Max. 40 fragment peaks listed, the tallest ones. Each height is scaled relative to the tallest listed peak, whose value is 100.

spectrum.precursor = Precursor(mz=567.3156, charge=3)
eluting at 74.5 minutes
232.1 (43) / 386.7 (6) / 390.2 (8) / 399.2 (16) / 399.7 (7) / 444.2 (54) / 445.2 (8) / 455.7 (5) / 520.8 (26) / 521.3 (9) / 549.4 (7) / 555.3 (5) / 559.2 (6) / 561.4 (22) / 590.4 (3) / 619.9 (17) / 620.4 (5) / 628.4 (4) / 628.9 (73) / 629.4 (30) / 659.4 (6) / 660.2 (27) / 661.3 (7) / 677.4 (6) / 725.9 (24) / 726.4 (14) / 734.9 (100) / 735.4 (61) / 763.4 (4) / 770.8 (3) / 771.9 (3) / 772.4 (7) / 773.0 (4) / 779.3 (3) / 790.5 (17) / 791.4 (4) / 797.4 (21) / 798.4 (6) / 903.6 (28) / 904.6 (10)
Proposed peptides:
  (+304.21)-TLASLLHTDPDGR: very high
Calculated mass: 1698.9225 Da; Matched intensity: 78%; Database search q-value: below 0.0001; From protein: Siderophore synthetase component, ligase (KY5_5929, A0A291QHF0); Precursor neutral mass: 1698.925 Da; Order not fixed by the main ion series: T1-A3, P10-D11
Ions assigned: 232.1 y2 | 390.2 y7-18^2+ | 399.2 y7^2+ | 444.2 y4 | 445.2 y4 isotope | 455.7 y8^2+ | 520.8 b7^2+ | 559.2 y5 | 561.4 prec-18^3+ | 590.4 b3 | 619.9 b9-18^2+ | 628.9 b9^2+ | 659.4 b4-18 | 660.2 y6 | 661.3 y6 isotope | 677.4 b4 | 725.9 b11-18^2+ | 734.9 b11^2+ | 763.4 b12^2+ | 772.4 b5-18 | 779.3 y7-18 | 790.5 b5 | 791.4 b5 isotope | 797.4 y7 | 798.4 y7 isotope | 903.6 b6 | 904.6 b6 isotope

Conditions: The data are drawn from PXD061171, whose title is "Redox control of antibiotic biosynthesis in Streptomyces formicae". Sample from Streptomyces formicae. Experimental condition: material: whole-cell biomass; medium: SFM agar; time: 5 days growth. Proteolytic enzyme: trypsin. Instrument: Orbitrap Eclipse, CID. The fragment scans are low resolution (about ±0.5 m/z).